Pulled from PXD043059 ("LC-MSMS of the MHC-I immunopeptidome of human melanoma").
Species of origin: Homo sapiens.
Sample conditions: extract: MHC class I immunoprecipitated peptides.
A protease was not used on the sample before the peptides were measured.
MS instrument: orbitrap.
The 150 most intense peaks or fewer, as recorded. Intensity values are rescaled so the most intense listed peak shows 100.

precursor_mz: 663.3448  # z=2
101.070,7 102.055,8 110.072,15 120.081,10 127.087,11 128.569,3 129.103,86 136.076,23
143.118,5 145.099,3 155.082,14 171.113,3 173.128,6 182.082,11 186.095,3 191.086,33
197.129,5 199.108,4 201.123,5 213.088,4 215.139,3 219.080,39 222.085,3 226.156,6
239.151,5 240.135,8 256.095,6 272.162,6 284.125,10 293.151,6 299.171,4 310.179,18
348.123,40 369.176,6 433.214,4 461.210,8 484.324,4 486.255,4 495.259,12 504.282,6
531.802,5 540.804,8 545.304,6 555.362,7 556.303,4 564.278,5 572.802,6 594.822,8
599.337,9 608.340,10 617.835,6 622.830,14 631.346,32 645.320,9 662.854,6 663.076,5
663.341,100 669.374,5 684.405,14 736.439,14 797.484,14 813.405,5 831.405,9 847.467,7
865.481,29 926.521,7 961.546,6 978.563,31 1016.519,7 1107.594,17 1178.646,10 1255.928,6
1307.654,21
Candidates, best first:
1) M[Oxidation]AEIEKLGQKY (confidence 99%)
Precursor mass error: +4.0 ppm
Share of listed intensity explained: 58%
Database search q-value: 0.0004
Source protein: rRNA-processing protein FCF1 homolog (FCF1, Q9Y324)
Residues: 107-117
Species: Homo sapiens
Labelled peaks:
182.082 → y1
310.179 → y2
495.259 → y4
608.340 → y5
736.439 → y6
865.481 → y7
978.563 → y8
1107.594 → y9
1178.646 → y10
219.080 → b2
348.123 → b3
461.210 → b4
1016.519 → b9
572.802 → b10^2
293.151 → y2-NH3
847.467 → y7-H2O
961.546 → y8-NH3
545.304 → y9-H2O^2
155.082 → b2-CH4SO
284.125 → b3-CH4SO
191.086 → a2
433.214 → a4
631.346 → parent-CH4SO^2
663.341 → parent^2
143.118 → internal LG-CO
171.113 → internal LG
299.171 → internal LGQ
101.070 → immonium Q
102.055 → immonium E
136.076 → immonium Y